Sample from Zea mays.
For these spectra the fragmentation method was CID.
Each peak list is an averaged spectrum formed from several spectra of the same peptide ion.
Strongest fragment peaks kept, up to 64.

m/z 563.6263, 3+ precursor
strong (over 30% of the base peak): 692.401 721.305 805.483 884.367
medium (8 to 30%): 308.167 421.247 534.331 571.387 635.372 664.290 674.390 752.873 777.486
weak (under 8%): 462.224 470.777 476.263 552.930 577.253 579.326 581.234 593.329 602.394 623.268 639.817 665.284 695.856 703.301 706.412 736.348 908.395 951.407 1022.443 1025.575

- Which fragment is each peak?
  308.167	b3
421.247	b4
462.224	y3
534.331	b5
577.253	y4
635.372	b6
664.290	y5
665.284	y5 iso1
674.390	b7-H2O
692.401	b7
703.301	y6-H2O
721.305	y6
777.486	a8
805.483	b8
884.367	y7
1025.575	b10

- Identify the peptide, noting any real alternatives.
  VAHILTGLYGSDWEK (firm, 99%)

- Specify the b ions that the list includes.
  b3, b4, b5, b6, b7, b8 and b10.

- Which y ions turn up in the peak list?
  y3, y4, y5, y6 and y7.

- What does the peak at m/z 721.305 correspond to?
  The peak at m/z 721.305 comes from y6, that is, the last 6 residues (GSDWEK), charge 1+.